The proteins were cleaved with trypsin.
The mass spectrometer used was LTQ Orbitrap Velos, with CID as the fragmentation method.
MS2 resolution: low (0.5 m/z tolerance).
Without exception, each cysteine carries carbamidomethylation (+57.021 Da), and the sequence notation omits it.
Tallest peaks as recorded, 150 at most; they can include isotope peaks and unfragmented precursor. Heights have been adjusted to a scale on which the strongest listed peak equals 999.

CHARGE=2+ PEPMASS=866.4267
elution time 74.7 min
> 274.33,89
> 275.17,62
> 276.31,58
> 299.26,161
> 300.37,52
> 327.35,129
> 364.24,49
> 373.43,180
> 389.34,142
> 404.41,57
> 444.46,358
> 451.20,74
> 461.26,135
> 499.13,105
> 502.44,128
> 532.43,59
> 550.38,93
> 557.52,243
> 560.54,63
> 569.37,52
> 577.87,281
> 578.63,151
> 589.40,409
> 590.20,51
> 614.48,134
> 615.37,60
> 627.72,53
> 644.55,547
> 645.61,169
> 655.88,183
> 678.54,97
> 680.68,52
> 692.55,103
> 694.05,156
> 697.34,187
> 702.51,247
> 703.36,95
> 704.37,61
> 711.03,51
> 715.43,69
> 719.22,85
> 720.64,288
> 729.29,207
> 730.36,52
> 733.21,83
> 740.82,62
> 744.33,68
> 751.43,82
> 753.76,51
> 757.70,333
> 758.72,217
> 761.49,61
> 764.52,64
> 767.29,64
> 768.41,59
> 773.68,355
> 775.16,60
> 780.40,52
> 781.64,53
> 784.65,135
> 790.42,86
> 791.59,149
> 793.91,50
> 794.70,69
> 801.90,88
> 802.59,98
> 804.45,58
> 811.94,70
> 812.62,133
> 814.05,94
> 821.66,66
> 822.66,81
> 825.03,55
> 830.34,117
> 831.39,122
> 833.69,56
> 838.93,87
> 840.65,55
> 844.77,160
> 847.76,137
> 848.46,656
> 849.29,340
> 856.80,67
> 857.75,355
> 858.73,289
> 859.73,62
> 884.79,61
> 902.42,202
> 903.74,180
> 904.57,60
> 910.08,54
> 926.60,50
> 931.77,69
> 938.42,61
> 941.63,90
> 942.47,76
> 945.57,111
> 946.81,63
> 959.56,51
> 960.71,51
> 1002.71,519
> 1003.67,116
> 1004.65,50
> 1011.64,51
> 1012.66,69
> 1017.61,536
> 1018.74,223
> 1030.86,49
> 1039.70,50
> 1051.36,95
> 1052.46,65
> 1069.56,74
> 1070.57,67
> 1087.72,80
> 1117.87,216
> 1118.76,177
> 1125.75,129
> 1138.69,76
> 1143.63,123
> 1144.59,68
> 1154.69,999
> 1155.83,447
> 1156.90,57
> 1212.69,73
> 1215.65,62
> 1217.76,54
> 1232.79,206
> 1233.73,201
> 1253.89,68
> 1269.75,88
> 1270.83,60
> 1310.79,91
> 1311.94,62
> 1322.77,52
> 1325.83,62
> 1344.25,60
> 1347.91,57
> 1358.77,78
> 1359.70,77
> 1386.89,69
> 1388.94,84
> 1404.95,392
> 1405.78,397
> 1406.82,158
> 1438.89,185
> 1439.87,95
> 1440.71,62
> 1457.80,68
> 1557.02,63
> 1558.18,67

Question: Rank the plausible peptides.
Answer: EYEGVHDEAISLLTR, 0.99

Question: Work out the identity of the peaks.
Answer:
* 389.34 = y3
* 502.44 = y4
* 589.40 = y5
* 702.51 = y6
* 773.68 = y7
* 1017.61 = y9
* 1154.69 = y10
* 577.87 = y10(2+)
* 1310.79 = y12
* 655.88 = y12(2+)
* 720.64 = y13(2+)
* 715.43 = b6
* 830.34 = b7
* 959.56 = b8
* 1143.63 = b10
* 461.26 = b4-18
* 697.34 = b6-18
* 451.20 = a4
* 550.38 = a5
* 857.75 = prec-18(2+)
* 703.36 = y6 iso1
* 1018.74 = y9 iso1
* 1144.59 = b10 iso1
* 1155.83 = y10 iso1
* 1311.94 = y12 iso1